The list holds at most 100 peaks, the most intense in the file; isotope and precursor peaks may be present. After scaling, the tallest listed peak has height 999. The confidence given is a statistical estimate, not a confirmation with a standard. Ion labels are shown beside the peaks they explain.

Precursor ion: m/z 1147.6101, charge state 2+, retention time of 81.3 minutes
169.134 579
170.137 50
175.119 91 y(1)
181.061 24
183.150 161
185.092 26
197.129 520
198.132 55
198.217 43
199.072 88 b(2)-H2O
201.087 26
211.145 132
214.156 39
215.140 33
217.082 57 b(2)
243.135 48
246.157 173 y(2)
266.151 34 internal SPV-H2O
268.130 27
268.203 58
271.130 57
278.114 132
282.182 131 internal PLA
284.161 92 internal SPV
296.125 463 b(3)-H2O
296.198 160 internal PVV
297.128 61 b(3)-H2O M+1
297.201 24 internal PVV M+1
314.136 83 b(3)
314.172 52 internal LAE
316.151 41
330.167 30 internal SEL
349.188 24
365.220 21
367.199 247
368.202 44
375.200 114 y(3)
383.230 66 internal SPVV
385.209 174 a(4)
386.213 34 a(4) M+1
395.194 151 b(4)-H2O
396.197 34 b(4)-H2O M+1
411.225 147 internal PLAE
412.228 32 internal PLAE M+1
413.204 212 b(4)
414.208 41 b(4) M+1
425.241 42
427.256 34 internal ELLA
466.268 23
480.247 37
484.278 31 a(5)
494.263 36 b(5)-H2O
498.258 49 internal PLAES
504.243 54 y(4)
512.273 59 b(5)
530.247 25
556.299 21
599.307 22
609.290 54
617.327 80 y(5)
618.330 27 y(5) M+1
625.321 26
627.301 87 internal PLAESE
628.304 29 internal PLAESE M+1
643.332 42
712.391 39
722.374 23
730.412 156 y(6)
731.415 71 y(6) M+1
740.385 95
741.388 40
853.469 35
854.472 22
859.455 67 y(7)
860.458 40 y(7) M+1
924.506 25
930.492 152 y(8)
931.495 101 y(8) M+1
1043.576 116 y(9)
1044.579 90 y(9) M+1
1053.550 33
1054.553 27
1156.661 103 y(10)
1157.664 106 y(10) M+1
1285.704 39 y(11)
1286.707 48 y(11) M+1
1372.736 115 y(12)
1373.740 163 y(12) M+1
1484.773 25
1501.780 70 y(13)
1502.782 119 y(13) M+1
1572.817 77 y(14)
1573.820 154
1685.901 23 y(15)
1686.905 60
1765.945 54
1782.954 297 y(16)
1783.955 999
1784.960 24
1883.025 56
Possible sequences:
1. ESPVVPLAESELLAEILEEAR, 99%
Mass error: +0.1 ppm
Cleavages seen: 19 of 20
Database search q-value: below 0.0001
Source protein: Trans-1,2-dihydrobenzene-1,2-diol dehydrogenase (Dhdh, Q9DBB8)
Species: Mus musculus
Precursor neutral mass: 2293.206 Da
Order not fixed by the main ion series: E1-S2

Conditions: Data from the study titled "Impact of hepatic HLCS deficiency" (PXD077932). Origin (species): Mus musculus. Experimental condition: run type: fraction series; material: liver; genotype: Hlcs floxed; time: 24 h fasted; tmt mix: eGFP-injected control and iCre-injected Hlcs liver knockout; fraction: 23. Proteins were subjected to digestion with trypsin. Instrument used: Orbitrap Fusion Lumos. Fragmentation used: HCD.